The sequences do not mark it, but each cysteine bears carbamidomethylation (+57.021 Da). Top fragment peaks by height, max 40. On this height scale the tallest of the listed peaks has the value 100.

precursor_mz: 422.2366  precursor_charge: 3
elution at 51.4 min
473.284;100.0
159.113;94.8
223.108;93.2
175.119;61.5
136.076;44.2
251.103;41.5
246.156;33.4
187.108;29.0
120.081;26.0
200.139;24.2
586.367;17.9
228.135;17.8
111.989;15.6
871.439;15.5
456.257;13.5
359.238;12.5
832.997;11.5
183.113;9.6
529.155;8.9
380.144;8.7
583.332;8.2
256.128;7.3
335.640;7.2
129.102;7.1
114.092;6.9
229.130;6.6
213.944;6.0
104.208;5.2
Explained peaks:
m/z 473.284: y4
m/z 159.113: a2
m/z 223.108: int(SY-CO)
m/z 175.119: y1
m/z 136.076: Y immonium
m/z 251.103: int(SY)
m/z 246.156: y2
m/z 187.108: b2
m/z 200.139: int(LN-CO)
m/z 586.367: y5
m/z 228.135: int(LN)
m/z 456.257: y4-NH3
m/z 359.238: y3
m/z 380.144: int(SYE)
m/z 256.128: b3-H2O
m/z 229.130: y2-NH3
Peptide: SVSYELLNIAR [very strong]
Modified residues: none; Precursor error: +4.5 ppm; Intensity explained: 83%; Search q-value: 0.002; Protein match: Electron transfer flavoprotein subunit alpha (TPE_1253, S5ZZM0); Location: 23-33

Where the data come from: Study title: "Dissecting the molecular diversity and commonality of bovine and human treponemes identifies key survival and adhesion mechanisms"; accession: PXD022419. Cleavage enzyme: trypsin. Data acquired on Q Exactive.